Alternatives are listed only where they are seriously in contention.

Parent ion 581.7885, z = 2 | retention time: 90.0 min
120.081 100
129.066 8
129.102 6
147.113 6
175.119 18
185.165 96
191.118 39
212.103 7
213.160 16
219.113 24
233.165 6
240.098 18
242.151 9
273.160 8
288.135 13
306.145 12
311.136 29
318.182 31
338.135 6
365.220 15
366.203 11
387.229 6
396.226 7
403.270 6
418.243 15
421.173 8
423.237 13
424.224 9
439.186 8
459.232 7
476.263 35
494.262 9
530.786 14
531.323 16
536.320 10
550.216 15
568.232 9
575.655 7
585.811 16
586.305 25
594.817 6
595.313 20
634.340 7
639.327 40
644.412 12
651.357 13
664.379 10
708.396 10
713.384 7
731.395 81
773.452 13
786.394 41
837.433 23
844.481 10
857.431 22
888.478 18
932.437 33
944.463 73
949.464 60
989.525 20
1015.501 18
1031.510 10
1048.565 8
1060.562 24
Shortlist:
1) FASAFYGPFR	99%
PTMs: none; Chemical formula: C58H75N13O13; Monoisotopic mass: 1161.5607 Da; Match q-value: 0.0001; Protein match: Delta-aminolevulinic acid dehydratase (hemB, P9WMP5); Location: 203-212; Taxon: Mycobacterium tuberculosis; Residues the ladder does not order: G7-F9
Annotation: immonium F = 120.081, y1+ = 175.119, a2+ = 191.118, b2+ = 219.113, b3-H2O+ = 288.135, b3+ = 306.145, y4-NH3+ = 459.232, y4+ = 476.263, y5+ = 639.327, y6+ = 786.394, y7+ = 857.431, y8+ = 944.463, y9+ = 1015.501
Probable co-eluting peptide: LGFLPGTLSEK, 2+, precursor 581.33. Ions: y1+ = 147.113, b3+ = 318.182, y6+ = 634.340, y7+ = 731.395, y8+ = 844.481, y10+ = 1048.565

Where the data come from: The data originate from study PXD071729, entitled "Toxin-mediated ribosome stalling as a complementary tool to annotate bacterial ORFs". Organism of origin: Mycobacterium tuberculosis H37Rv. Proteins were digested with trypsin. Data acquired on Orbitrap Eclipse.